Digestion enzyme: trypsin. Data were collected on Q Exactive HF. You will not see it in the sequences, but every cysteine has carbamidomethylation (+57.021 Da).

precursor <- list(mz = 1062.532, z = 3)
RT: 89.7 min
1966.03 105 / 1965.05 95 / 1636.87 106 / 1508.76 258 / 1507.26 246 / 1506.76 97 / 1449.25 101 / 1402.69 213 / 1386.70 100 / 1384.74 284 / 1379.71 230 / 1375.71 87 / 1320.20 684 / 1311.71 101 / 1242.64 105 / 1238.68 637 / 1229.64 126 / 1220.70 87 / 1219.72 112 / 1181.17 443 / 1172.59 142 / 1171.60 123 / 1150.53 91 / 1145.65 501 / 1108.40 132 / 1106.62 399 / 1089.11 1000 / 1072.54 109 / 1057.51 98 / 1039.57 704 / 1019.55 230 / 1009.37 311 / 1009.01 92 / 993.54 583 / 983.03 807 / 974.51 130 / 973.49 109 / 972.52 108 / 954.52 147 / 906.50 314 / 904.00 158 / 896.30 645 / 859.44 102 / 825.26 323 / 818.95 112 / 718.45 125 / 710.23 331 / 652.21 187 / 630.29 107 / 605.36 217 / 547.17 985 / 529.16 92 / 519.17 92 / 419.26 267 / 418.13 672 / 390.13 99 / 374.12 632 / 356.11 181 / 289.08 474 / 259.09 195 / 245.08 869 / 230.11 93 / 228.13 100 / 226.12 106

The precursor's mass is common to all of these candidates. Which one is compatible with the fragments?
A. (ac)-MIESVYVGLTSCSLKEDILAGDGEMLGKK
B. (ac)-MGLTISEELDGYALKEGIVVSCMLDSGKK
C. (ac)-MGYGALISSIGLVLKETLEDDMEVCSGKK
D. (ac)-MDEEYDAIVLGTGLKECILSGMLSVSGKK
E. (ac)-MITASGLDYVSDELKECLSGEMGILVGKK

(ac)-MDEEYDAIVLGTGLKECILSGMLSVSGKK, choice D.

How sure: 0.99
Assigned peaks: {"419.26": "y4", "605.36": "y6", "718.45": "y7", "906.50": "y9", "993.54": "y10", "1106.62": "y11", "1219.72": "y12", "1379.71": "y13", "1508.76": "y14", "1636.87": "y15", "818.95": "y15(2+)", "904.00": "y17(2+)", "954.52": "y18(2+)", "1965.05": "y19", "983.03": "y19(2+)", "1039.57": "y20(2+)", "1089.11": "y21(2+)", "1145.65": "y22(2+)", "1181.17": "y23(2+)", "1238.68": "y24(2+)", "1320.20": "y25(2+)", "1384.74": "y26(2+)", "1449.25": "y27(2+)", "1506.76": "y28(2+)", "289.08": "b2", "418.13": "b3", "547.17": "b4", "710.23": "b5", "825.26": "b6", "896.30": "b7", "1009.37": "b8", "974.51": "y19-NH3(2+)", "1311.71": "y25-NH3(2+)", "1375.71": "y26-H2O(2+)", "529.16": "b4-H2O", "390.13": "a3", "519.17": "a4", "245.08": "internal DE", "259.09": "internal EE", "356.11": "internal DEE-H2O", "374.12": "internal DEE", "1507.26": "y28(2+) 13C"}